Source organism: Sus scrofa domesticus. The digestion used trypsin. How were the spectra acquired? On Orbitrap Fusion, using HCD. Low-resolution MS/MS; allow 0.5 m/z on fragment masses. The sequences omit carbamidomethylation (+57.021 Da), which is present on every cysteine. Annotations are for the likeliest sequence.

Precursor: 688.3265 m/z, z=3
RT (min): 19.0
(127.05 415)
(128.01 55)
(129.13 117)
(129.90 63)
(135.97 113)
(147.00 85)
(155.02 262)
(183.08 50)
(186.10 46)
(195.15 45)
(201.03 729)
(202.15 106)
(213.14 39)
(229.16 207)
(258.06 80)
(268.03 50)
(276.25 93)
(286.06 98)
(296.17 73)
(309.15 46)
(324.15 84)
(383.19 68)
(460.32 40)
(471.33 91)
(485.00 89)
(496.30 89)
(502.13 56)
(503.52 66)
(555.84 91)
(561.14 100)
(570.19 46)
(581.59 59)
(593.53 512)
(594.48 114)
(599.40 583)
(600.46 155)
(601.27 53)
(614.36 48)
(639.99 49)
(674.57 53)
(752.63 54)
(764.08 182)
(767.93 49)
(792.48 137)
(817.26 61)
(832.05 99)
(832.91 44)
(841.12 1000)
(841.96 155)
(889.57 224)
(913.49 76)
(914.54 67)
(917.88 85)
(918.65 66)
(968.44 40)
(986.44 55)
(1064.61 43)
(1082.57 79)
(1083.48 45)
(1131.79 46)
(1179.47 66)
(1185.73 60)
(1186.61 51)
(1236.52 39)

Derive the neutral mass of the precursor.
The expression (m/z − 1.00728) × 3 evaluates to 2061.958 Da.

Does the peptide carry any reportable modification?
No, nothing to report.

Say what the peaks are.
147.00 -> y1 +K; 276.25 -> y2 +E; 502.13 -> y4 +PE; 599.40 -> y5 +P; 913.49 -> y8 +GQE; 1185.73 -> y11 +SGK; 764.08 -> y14^2 +PED; 792.48 -> y15^2 +G; 841.12 -> y16^2 +P; 561.14 -> y16^3; 889.57 -> y17^2 +P; 917.88 -> y18^2 +G; 229.16 -> b2 +DL; 286.06 -> b3 +G; 383.19 -> b4 +P; 129.13 -> y1-H2O; 832.05 -> y16-H2O^2; 201.03 -> a2; 593.53 -> y11^2 or y17^3; 600.46 -> y5 iso1; 1186.61 -> y11 iso1

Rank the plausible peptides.
DLGPPGPEDSGKGQEPPEEK
Confidence: near certain, 99%

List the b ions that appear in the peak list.
b2, b3 and b4.

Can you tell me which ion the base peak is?
The ion at m/z 841.12 is y16^2, corresponding to the last 16 residues (PGPEDSGKGQEPPEEK), charge 2+.

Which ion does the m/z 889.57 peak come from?
m/z 889.57 = y17^2; the last 17 residues (PPGPEDSGKGQEPPEEK), charge 2+.

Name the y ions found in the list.
y1, y2, y4, y5, y8, y11, y14, y15, y16, y17 and y18.